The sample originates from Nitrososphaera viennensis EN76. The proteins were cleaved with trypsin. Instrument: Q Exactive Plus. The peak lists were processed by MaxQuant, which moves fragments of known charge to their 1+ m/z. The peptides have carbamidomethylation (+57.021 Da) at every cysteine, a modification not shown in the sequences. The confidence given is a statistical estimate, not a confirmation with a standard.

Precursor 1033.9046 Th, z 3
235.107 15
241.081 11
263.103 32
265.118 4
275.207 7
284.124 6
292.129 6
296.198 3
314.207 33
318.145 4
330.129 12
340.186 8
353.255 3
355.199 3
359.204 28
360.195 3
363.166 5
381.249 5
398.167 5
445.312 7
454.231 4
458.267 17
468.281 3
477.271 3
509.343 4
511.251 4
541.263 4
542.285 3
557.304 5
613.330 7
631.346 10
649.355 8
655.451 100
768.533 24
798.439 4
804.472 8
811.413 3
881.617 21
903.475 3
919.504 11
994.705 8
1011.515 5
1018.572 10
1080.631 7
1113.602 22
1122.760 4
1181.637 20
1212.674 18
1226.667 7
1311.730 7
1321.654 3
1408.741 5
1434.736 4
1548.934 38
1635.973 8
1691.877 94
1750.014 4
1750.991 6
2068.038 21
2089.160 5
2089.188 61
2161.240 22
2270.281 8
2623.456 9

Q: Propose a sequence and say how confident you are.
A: SLLYTAYQAPIENSPAEEQIIIPLGIKK
ID confidence: firm
Other possibilities: -

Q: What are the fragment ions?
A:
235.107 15 [int. AY]
241.081 11 [none]
263.103 32 [none]
265.118 4 [int. YT]
275.207 7 [y2]
284.124 6 [none]
292.129 6 [int. YQ]
296.198 3 [b3-18]
314.207 33 [b3]
318.145 4 [none]
330.129 12 [int. AEE]
340.186 8 [int. PIE]
353.255 3 [none]
355.199 3 [none]
359.204 28 [none]
360.195 3 [none]
363.166 5 [int. AYQ]
381.249 5 [int. IPLG]
398.167 5 [none]
445.312 7 [y4]
454.231 4 [int. PIEN]
458.267 17 [none]
468.281 3 [none]
477.271 3 [b4]
509.343 4 [int. PLGIK]
511.251 4 [none]
541.263 4 [int. PIENS]
542.285 3 [none]
557.304 5 [none]
613.330 7 [none]
631.346 10 [b6-18]
649.355 8 [b6]
655.451 100 [y6]
768.533 24 [y7]
798.439 4 [none]
804.472 8 [none]
811.413 3 [none]
881.617 21 [y8]
903.475 3 [none]
919.504 11 [none]
994.705 8 [y9]
1011.515 5 [b9]
1018.572 10 [none]
1080.631 7 [none]
1113.602 22 [none]
1122.760 4 [y10]
1181.637 20 [none]
1212.674 18 [none]
1226.667 7 [none]
1311.730 7 [none]
1321.654 3 [none]
1408.741 5 [none]
1434.736 4 [none]
1548.934 38 [y14]
1635.973 8 [y15]
1691.877 94 [none]
1750.014 4 [y16]
1750.991 6 [none]
2068.038 21 [none]
2089.160 5 [none]
2089.188 61 [y19]
2161.240 22 [none]
2270.281 8 [y21-18]
2623.456 9 [none]

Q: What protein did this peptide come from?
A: ABC transporter-related RNase L inhibitor (NVIE_017610, A0A060HHF1), residues 429 to 456.

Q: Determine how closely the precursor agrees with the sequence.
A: The calculated m/z equals 1033.9041; accordingly, the error equals +0.5 ppm.

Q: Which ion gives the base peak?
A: You are looking at y6 at m/z 655.451, which corresponds to the last 6 residues (PLGIKK), charge 1+.